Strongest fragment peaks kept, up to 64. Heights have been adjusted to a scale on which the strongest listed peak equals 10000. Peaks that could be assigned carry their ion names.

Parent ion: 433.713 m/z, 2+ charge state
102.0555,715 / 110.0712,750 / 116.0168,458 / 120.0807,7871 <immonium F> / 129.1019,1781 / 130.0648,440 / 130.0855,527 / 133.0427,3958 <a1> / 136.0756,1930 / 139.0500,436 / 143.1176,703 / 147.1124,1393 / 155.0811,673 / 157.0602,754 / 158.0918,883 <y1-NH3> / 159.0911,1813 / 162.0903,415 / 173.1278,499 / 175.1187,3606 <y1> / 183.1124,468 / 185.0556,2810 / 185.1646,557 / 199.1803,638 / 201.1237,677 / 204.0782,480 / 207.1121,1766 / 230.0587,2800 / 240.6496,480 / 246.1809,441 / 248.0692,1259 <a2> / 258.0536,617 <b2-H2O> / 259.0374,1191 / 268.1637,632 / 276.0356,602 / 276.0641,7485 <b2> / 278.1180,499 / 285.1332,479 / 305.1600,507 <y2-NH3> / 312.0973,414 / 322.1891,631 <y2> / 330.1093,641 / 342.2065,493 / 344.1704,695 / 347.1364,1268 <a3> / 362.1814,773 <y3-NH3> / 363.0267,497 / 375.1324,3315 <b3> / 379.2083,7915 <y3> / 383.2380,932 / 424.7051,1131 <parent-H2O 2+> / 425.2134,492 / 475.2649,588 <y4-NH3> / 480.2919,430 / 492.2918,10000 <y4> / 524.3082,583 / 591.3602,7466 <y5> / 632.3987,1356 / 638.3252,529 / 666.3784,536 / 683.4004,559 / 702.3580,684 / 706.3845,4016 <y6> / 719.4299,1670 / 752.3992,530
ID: C[+57.0215]DVLGFR, near certain
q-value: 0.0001 | Order not fixed by the main ion series: none

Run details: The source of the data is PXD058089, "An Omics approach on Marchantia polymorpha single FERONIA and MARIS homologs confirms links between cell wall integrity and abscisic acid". Organism(s): Marchantia polymorpha. The sample: run type: fraction series; material: thallus with rhizoids; pooled conditions: Tak-1, Tak-2, Mpfer-1, Mpmri-1; extract: strong cation exchange fractionation; fraction: SCX fraction 7. The peptides result from digestion with trypsin. The fragmentation method was HCD, and the measurements were made on Q Exactive Plus.